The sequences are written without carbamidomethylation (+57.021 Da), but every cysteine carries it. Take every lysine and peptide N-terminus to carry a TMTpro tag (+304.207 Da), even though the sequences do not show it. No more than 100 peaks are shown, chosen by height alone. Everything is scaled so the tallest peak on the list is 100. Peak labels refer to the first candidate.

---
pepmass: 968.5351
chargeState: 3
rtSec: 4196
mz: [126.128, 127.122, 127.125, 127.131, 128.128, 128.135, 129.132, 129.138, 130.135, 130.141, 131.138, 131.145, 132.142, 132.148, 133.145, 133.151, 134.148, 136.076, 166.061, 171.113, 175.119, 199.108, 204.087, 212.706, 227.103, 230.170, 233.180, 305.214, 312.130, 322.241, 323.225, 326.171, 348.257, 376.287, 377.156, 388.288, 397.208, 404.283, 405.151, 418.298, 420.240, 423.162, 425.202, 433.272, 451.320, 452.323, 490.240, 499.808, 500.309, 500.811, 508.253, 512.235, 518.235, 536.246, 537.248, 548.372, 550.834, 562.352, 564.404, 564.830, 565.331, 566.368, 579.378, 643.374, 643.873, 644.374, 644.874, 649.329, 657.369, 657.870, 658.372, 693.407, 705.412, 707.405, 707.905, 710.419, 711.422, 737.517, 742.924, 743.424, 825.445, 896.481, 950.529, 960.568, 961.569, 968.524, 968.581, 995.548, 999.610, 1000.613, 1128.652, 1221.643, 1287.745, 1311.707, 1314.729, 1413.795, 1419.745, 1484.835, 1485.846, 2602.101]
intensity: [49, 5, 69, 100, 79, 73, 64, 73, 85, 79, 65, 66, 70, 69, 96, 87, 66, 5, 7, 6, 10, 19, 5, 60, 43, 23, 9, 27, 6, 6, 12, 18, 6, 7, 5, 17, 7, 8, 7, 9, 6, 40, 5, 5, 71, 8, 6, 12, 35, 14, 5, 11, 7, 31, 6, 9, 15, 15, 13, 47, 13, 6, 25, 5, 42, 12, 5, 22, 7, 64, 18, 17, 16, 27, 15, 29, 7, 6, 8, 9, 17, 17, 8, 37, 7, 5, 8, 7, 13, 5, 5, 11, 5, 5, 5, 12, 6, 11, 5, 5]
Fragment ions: 451.320 is y1 +K | 579.378 is y2 +Q | 710.419 is y3 +M | 825.445 is y4 +D | 896.481 is y5 +A | 995.548 is y6 +V | 1221.643 is y8 +PE | 1419.745 is y10 +PT | 737.517 is b1 +K | 999.610 is b3 +FD | 500.309 is b3++ | 1128.652 is b4 +E | 564.830 is b4++ | 1314.729 is b5 +W | 657.870 is b5++ | 1413.795 is b6 +V | 707.405 is b6++ | 1484.835 is b7 +A | 742.924 is b7++ | 562.352 is y2-NH3 | 968.524 is precursor+++ | 326.171 is internal PEV | 397.208 is internal PEVA | 425.202 is internal PTPE | 512.235 is internal PEVAD | 305.214 is whole tag | 126.128 is reporter | 127.122 is reporter | 127.125 is reporter | 127.131 is reporter | 128.128 is reporter | 128.135 is reporter | 129.132 is reporter | 129.138 is reporter | 130.135 is reporter | 130.141 is reporter | 131.138 is reporter | 131.145 is reporter | 132.142 is reporter | 132.148 is reporter | 133.145 is reporter | 133.151 is reporter | 134.148 is reporter | 452.323 is y1 13C | 500.811 is b3++ 13C | 565.331 is b4++ 13C | 658.372 is b5++ 13C | 707.905 is b6++ 13C | 711.422 is y3 13C | 743.424 is b7++ 13C | 1000.613 is b3 13C | 1485.846 is b7 13C
Best hit: KFDEWVAPTPEVADMQK
Conf.: near certain
Close rivals: -
Modified residues: only the fixed ones
Error: +3.9 ppm
Intensity explained: 74%
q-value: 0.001
Source protein: Activating signal cointegrator 1 complex subunit 2 (Ascc2, A0A8I6ANY1)
Protein positions: 101-117
Species: Rattus norvegicus

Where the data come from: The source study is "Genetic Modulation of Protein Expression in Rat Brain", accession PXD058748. Organism(s): Rattus norvegicus. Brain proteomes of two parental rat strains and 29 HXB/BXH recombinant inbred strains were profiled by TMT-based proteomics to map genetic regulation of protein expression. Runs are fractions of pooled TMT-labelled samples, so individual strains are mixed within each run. The proteins had been digested by trypsin. Acquisition details: instrument Orbitrap Fusion, fragmentation HCD.